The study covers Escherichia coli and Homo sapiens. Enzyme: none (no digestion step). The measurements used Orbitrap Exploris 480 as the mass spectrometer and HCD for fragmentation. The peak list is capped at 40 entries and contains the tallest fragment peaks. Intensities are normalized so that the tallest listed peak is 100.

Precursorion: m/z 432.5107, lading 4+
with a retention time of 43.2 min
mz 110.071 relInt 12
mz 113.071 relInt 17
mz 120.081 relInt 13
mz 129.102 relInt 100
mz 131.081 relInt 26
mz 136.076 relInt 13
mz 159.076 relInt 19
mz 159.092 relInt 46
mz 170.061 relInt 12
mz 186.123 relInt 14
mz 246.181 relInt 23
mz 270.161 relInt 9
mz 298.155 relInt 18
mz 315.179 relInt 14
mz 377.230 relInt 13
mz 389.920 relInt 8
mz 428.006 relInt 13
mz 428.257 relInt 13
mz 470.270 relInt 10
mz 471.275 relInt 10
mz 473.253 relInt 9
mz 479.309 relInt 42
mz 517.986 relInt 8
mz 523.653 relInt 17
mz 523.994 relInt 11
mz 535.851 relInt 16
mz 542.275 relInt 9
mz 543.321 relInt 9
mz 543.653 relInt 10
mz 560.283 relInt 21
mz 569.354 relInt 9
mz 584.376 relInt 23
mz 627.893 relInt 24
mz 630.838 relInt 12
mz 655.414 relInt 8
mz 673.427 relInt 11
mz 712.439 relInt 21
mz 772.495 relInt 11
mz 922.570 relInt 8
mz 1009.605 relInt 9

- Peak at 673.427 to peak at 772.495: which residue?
  The residue mass of valine (V) is 99.068, which matches the gap of 99.068.

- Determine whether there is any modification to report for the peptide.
  No.

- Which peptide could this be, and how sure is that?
  #1 GTWKSPLGKVKEAVKV (99%)

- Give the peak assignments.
  a2 131.081 | b2 159.076 | immonium W 159.092 | int(GK) 186.123 | y2 246.181 | int(WK) 315.179 | y11+++ 389.920 | precursor-H2O++++ 428.006 | precursor-NH3++++ 428.257 | b4 473.253 | y9++ 479.309 | y14+++ 523.653 | y10++ 535.851 | b5-H2O 542.275 | b5 560.283 | y11++ 584.376 | y12++ 627.893 | y6-H2O 655.414 | y6 673.427 | y7 772.495

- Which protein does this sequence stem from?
  Aldo-keto reductase family 1 member B10 (AKR1B10, O60218, Homo sapiens), residues 19 to 34.

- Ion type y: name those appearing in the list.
  y2, y6, y7, y9, y10, y11, y12 and y14.